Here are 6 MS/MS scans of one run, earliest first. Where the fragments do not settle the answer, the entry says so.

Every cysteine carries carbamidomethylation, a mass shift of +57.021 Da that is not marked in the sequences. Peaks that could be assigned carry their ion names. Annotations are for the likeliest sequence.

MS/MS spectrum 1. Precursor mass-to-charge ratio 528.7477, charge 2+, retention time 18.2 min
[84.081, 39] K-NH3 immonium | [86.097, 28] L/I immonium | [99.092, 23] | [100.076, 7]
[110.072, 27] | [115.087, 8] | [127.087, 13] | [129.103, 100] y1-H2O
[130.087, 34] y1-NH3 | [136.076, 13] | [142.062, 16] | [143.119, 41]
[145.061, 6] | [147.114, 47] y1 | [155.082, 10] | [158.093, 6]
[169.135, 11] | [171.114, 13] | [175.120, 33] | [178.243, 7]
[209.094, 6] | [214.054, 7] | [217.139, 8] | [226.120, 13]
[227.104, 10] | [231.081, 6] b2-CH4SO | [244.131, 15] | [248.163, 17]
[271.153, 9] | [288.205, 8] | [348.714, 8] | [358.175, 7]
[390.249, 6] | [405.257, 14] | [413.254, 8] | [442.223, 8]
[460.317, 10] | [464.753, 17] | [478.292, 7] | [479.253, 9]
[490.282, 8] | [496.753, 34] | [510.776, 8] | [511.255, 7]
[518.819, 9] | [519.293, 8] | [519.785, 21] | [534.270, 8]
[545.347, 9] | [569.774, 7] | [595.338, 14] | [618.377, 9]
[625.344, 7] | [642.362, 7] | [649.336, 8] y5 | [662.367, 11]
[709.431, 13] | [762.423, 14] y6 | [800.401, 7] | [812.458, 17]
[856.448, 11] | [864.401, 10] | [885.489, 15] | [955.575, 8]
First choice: M(ox)M(ox)IDQMKK
Match probability: 90%
Not ruled out: none
Modifications: oxidation on M1 and oxidation on M2

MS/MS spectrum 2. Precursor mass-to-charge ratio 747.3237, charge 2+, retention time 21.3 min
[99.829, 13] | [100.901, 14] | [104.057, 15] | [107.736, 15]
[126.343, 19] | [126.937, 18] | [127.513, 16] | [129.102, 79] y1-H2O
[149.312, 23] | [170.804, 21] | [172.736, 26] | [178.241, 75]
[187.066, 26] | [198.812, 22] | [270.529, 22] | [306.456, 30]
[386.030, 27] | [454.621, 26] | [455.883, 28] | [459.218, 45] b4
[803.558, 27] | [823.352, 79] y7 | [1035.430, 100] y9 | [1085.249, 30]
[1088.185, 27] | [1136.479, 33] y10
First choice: DNKTPDPSDM(ox)ETK
Match probability: 90%
Not ruled out: none
Modifications: oxidation on M10

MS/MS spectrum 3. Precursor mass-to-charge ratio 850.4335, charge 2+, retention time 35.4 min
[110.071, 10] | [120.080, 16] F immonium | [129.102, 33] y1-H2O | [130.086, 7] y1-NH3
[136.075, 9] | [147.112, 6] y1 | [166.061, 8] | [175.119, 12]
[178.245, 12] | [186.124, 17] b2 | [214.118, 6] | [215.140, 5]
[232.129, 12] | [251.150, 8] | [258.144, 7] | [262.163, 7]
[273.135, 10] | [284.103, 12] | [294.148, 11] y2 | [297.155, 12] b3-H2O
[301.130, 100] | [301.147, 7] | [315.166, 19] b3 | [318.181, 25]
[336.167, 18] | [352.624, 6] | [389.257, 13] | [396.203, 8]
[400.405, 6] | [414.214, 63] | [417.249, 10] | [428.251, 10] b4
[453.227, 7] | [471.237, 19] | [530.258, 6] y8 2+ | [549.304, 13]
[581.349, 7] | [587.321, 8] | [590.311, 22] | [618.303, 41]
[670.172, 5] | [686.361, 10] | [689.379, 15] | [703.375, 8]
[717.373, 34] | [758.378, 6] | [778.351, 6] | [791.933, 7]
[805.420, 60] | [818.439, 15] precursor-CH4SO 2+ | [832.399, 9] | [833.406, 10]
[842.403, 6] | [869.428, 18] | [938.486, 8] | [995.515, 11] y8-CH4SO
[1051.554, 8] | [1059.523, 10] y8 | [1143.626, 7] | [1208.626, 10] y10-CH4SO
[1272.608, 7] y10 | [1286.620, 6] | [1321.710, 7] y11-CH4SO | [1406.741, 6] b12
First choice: GKEINVFDKVFEM(ox)K
Match probability: 90%
Not ruled out: none
Modifications: oxidation on M13

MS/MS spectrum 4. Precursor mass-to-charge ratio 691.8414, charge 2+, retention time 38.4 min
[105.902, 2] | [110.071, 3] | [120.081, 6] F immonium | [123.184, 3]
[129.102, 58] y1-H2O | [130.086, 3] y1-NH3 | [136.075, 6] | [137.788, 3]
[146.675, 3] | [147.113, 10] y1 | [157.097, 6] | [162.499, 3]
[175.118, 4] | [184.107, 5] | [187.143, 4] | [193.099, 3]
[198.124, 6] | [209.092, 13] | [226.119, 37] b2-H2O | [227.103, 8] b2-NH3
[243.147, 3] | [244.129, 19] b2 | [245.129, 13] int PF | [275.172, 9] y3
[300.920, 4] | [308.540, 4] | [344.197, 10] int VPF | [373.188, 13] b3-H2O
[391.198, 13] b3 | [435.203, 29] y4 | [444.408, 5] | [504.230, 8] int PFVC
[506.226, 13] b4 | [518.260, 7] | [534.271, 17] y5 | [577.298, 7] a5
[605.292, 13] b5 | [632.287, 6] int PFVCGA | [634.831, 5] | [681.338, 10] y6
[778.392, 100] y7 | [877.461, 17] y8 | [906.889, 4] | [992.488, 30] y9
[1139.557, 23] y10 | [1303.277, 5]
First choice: DKFDVPFVCGAK
Match probability: 99%
Not ruled out: none
Modifications: only the fixed ones

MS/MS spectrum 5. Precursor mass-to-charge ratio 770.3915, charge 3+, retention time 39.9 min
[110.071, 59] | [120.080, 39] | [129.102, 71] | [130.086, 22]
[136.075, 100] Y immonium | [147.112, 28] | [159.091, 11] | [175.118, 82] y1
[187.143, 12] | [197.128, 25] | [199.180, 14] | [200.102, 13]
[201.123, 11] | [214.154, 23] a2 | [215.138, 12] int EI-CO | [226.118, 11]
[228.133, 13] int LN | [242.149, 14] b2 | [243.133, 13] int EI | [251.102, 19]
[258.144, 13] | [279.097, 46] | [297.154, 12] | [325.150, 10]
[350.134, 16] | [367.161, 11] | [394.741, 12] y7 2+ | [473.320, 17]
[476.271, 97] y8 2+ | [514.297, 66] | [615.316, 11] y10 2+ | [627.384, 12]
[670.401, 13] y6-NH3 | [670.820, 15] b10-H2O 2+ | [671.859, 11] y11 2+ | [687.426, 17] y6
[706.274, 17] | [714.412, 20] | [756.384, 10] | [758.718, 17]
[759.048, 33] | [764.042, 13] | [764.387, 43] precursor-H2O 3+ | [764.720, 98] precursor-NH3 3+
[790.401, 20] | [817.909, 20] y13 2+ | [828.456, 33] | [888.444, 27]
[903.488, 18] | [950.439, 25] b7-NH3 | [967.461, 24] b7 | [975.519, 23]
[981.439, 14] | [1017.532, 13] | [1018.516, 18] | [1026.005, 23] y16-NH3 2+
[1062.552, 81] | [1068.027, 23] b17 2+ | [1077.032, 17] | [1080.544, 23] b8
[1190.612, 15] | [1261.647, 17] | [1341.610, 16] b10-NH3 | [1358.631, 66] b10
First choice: QLNYRYEIYDYTTAALRR
Match probability: 90%
Not ruled out: none
Modifications: none
Probable second peptide in the scan: YDAQSFNSLPIER [z=2] - b2 = 279.10 | b3 = 350.13 | y4 = 514.30 | y5 = 627.38 | y6 = 714.41 | y7 = 828.46 | y8 = 975.52 | y9 = 1062.55 | y10 = 1190.61 | y11 = 1261.65

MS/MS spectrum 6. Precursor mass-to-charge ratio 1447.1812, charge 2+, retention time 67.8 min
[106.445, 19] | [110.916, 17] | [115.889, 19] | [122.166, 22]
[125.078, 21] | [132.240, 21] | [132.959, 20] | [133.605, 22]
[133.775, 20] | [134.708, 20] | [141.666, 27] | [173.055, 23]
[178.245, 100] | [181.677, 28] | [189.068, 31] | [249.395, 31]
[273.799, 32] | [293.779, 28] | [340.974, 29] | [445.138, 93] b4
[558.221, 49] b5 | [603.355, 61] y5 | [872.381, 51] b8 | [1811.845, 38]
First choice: (pyro)-QM(ox)GELSQVLADIDDFSVEGQEPIVM(ox)K
Match probability: 60%
Not ruled out: something unlisted, 40%

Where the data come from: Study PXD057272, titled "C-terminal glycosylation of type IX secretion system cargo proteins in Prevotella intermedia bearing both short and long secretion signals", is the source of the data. The sample comes from Prevotella intermedia ATCC 25611 = DSM 20706. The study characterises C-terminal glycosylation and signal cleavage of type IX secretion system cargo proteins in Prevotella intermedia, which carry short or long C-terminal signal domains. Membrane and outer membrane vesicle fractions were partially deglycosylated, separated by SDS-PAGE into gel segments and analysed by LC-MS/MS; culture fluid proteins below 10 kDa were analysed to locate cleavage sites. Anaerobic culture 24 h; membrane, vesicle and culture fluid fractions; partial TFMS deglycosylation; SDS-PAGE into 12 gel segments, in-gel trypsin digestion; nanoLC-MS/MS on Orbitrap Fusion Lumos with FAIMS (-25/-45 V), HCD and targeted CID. Conditions of this sample: strain: ATCC 25611; medium: brain-heart infusion and tryptic soy broth with hemin, vitamin K and cysteine; time: 24 h growth. The digestion used trypsin. Which instrument? Orbitrap Fusion Lumos.